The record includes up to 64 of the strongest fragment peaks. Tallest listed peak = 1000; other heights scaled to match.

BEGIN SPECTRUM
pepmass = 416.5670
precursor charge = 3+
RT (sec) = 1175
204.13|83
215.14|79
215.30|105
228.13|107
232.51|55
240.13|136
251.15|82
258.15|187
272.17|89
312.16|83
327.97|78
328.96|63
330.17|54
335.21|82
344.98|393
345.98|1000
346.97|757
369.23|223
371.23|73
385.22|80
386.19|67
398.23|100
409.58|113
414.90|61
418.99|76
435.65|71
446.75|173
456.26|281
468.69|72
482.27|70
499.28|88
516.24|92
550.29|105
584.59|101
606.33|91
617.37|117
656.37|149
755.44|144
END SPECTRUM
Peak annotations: 272.17 [y2] | 369.23 [y3] | 456.26 [y4] | 656.37 [y5] | 755.44 [y6] | 446.75 [y7 2+]
Proposed peptide: NQIHVK(lac)SPPR (moderate, 75%)
Observed mass: 1246.679 Da

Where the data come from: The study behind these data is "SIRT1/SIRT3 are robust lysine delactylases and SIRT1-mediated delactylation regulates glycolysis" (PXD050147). The sample derives from Homo sapiens. HepG2 cell lysates were digested in solution with trypsin. Peptides were enriched with pan anti-Kla or pan anti-Kac antibody beads in NETN buffer, eluted with 0.1% TFA, and analysed label-free on a Q Exactive HF. Sample conditions: strain: HepG2; material: cells; health: hepatoblastoma; genotype: SIRT1 knockout; extract: lysine lactylation peptide enrichment (pan anti-Kla). Cleaved with trypsin. The fragmentation method was HCD, and the measurements were made on Q Exactive HF.